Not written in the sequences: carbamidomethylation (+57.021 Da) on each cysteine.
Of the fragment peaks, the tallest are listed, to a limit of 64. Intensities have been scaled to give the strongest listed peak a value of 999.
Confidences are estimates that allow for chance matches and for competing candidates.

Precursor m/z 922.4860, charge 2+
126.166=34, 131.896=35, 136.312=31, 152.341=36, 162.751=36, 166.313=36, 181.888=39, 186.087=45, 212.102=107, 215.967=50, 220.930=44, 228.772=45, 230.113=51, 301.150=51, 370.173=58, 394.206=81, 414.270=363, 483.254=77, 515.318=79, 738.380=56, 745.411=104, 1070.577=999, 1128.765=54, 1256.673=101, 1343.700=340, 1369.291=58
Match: GTAASISSVPEVTETPLGK, 0.90
Modified residues: none | Formula: C79H134N20O30 | Error: -0.0 ppm | Organism: Trichoplusia ni | Measured neutral mass: 1842.957 Da | Order not shown by the fragments: G1-A3, S5-I6, S8-V9, P10-V12, T13-E14, P16-K19
Fragment matches: 1070.577 -> y10, 414.270 -> y4, 1343.700 -> y13, 212.102 -> b3-H2O, 745.411 -> y7, 1256.673 -> y12, 515.318 -> y5, 483.254 -> b6-H2O, 370.173 -> b5-H2O, 301.150 -> b4, 230.113 -> b3

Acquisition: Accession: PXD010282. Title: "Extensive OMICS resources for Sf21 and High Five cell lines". Organisms in this study: Spodoptera frugiperda and Trichoplusia ni. Sample conditions: strain: High Five; material: cells; extract: tryptic peptides, high pH reversed-phase prefractionated; method: MaxQuant Andromeda peak list, HCD FTMS. Proteins were subjected to digestion with trypsin. Peaks come from MaxQuant's processed lists, in which most multiply charged fragments are given as 1+.